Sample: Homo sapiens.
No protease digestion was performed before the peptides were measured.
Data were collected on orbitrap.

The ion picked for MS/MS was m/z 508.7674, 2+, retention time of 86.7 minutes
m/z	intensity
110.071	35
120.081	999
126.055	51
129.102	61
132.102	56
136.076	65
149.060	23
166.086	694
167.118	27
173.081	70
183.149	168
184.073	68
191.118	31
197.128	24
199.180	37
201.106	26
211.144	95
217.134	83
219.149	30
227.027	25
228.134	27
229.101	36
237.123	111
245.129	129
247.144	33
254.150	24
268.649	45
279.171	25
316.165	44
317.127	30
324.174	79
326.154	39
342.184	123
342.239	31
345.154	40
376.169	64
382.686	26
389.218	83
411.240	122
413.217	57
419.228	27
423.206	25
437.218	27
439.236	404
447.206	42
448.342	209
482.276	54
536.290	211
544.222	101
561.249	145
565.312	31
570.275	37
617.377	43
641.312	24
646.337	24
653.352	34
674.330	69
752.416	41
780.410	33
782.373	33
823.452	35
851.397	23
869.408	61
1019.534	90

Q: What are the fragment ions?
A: 120.081 = imm(F); 166.086 = y1; 439.236 = b4; 536.290 = b5; 183.149 = internal PL-CO; 245.129 = internal PF; 342.184 = b3; 411.240 = a4; 237.123 = y2; 211.144 = internal PL; 217.134 = internal PF-CO; 324.174 = b3-H2O; 413.217 = internal PPFA; 316.165 = internal PFA; 752.416 = a7; 229.101 = b2; 780.410 = b7; 201.106 = a2

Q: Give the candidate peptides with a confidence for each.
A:
* MPLPPPFAF 99%

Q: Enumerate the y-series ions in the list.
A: y1 and y2.

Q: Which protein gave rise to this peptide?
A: E3 ubiquitin-protein ligase synoviolin (SYVN1, Q86TM6), residues 463 to 471.